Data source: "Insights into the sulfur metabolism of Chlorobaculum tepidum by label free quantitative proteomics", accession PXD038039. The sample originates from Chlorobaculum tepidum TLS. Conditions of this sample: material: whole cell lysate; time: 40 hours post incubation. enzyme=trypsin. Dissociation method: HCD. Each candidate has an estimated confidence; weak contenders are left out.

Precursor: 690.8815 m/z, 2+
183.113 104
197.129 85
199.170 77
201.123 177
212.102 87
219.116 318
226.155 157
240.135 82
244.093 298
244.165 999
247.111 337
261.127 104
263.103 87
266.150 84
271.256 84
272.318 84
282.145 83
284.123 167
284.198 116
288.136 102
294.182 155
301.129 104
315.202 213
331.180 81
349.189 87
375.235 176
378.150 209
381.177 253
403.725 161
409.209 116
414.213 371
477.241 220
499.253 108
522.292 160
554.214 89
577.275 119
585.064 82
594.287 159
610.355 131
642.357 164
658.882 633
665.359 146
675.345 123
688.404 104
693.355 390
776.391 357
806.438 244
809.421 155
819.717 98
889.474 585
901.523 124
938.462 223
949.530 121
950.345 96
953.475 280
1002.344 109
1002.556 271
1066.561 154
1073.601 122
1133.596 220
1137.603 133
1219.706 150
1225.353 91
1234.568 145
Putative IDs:
1. PPADVNVIM(+15.99)IAPK, probability 0.99
Theoretical neutral mass: 1379.7483 Da
Error: +0.1 ppm
Intensity explained: 49%
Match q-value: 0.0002
Source protein: Ketol-acid reductoisomerase (NADP(+)) (ilvC, Q8KER7)
Organism: Chlorobaculum tepidum
Residues whose order the peaks leave open: P2-A3, P12-K13
Labelled peaks: y2-H2O 226.155, y2 244.165, b3 266.150, int(PAD) 284.123, y3 315.202, b4 381.177, b6 594.287, y12-CH4SO++ 610.355, y12++ 642.357, precursor-CH4SO++ 658.882, a7 665.359, b7-H2O 675.345, y6 688.404, b7 693.355, b8 806.438, b9-CH4SO 889.474, y8 901.523, b9 953.475, b10-CH4SO 1002.556, b10 1066.561, b11-CH4SO 1073.601, b11 1137.603, y12-CH4SO 1219.706